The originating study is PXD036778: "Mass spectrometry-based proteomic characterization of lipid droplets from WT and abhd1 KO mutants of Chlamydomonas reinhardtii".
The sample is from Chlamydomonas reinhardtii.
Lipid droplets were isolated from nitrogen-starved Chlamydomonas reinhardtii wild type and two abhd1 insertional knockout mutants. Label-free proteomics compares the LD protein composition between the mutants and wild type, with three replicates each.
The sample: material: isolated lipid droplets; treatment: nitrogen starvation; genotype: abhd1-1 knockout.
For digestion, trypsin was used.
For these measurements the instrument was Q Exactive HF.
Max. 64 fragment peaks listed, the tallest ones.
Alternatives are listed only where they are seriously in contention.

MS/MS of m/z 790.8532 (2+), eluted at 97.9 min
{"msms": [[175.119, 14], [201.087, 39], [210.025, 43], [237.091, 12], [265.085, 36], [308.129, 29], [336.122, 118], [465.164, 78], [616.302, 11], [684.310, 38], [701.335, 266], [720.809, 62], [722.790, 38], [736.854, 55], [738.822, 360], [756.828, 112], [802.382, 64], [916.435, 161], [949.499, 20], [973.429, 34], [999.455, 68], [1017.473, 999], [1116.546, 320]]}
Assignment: C[Trioxidation]IAEVTNTPWNER (prob. 0.85) / anything else (prob. 0.15)
Mods: trioxidation on C1; Molecular formula: C65H101N19O25S; Monoisotopic mass: 1579.6937 Da; Explained intensity: 70%; Protein match: DUF1365-domain-containing protein (CHLRE_06g269300v5, A0A2K3DN87); Taxon: Chlamydomonas reinhardtii; Observed mass: 1579.692 Da; Order taken from the database: C1-I2, T6-N7, P9-E12
Annotated peaks: y1 175.119, y5 701.335, y6 802.382, y8 1017.473, y9 1116.546, b2 265.085, b3 336.122, b4 465.164, y5-17 684.310, y8-18 999.455, a2 237.091, a3 308.129, int. AE 201.087